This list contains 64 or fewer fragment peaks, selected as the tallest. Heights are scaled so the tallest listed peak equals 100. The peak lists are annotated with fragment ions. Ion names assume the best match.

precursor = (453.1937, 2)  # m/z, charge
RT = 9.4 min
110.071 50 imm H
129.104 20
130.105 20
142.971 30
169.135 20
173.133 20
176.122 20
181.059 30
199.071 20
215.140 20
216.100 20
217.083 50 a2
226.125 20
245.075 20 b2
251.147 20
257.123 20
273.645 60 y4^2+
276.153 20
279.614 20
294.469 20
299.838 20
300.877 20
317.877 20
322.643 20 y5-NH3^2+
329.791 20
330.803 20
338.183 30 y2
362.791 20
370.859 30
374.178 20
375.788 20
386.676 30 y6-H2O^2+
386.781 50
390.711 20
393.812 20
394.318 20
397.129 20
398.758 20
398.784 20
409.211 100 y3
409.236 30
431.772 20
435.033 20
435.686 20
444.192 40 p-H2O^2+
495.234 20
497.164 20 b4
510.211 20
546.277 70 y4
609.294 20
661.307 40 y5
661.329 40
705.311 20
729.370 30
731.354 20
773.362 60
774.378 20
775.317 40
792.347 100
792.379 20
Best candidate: DEDHAYR
Est. probability: 0.80
Could also be: other 0.20

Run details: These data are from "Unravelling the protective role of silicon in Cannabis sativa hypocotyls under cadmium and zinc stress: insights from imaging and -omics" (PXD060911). Sample origin: Cannabis sativa. Recorded for this sample: material: hypocotyl; treatment: control. The sample was digested using trypsin. Instrument: TripleTOF 6600, CID.